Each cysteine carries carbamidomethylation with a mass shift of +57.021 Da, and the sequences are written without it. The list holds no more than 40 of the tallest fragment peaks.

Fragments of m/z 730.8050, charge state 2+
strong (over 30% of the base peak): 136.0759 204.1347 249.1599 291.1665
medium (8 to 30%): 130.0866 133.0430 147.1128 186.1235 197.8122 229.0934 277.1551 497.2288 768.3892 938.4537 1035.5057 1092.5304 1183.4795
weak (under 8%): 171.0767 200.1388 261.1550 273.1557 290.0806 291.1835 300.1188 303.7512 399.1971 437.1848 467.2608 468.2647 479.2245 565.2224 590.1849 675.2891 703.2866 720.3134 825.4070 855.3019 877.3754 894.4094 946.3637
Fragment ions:
y1-NH3 130.0866
Imm-C(cam) 133.0430
Imm-Y 136.0759
y1 147.1128
y2-H2O 186.1235
y2 204.1347
a2 249.1599
y3-H2O 273.1557
b2 277.1551
y3 291.1665
b3 437.1848
b4 590.1849
b6 855.3019
Sequence: YICEHQDSISGK + an aluminium ion in place of three protons (+23.958 Da) (site open), probability 90%
Protein: Albumin (ALB, P35747)
Location: 286-297
Organism: Equus caballus

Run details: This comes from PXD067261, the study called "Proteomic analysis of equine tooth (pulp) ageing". Sample: Equus caballus. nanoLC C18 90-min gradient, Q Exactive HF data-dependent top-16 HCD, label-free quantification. Conditions of this sample: material: dental pulp of cheek tooth; extract: guanidine hydrochloride extract. Protein cleavage by trypsin. Source instrument: Q Exactive HF.